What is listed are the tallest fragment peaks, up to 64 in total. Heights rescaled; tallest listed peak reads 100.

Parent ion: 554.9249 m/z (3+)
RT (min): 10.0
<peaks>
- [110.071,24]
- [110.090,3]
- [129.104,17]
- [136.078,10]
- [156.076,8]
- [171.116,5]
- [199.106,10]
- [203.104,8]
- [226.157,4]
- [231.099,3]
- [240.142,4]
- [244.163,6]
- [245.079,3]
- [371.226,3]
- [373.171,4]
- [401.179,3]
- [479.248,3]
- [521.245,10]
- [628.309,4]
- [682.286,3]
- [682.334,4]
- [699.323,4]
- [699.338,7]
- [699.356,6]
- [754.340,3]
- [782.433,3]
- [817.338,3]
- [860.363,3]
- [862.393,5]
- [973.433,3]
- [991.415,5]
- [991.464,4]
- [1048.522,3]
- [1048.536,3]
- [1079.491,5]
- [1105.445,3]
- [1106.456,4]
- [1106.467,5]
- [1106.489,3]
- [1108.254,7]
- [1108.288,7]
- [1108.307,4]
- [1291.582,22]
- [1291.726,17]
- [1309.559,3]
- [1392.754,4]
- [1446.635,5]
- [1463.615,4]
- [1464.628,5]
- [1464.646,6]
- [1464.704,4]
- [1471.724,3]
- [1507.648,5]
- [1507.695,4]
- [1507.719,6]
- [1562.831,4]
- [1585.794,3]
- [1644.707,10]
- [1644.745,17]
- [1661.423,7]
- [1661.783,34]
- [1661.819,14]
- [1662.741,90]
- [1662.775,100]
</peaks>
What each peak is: y_1+ +H 156.076, y_5+ 628.309, y_6+ +A 699.338, y_7+ +Y 862.393, y_8+ +E 991.464, y_9+ +D 1106.467, y_11++ +EK 682.286, y_12+ +T 1464.646, y_13+++ +P 521.245, b_2+ +TP 199.106, b_7++ 401.179, b_13+ 1507.695, b_13++ 754.340, y_8-H2O+ 973.433, y_12-H2O+ 1446.635, a_2+ 171.116, precursor+ 1662.741, Imm-H 110.071, Imm-Y 136.078
Assignment: TPTEKDEYACRVNH (prob. 99%)
Calculated monoisotopic mass: 1661.7468 Da | Mass error: +3.7 ppm | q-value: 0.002 | Organism: Homo sapiens | Neutral mass: 1661.753 Da

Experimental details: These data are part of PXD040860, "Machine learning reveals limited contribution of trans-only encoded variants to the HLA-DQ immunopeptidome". Sampled organism(s): Homo sapiens. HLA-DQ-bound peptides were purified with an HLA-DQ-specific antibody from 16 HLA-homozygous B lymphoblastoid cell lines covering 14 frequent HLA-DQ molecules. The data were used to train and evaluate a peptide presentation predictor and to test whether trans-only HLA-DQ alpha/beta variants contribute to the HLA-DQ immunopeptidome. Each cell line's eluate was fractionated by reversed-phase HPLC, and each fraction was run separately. Sample details: run type: fraction series; strain: IHW09031; material: HLA-homozygous B lymphoblastoid cells; medium: RPMI with 15% fetal bovine serum and sodium pyruvate; extract: HLA-DQ-bound peptides (SPVL3 antibody affinity eluate); fraction: RP-HPLC fraction 16. The analysis was done without digesting the sample with a protease. Instrument = TripleTOF 5600.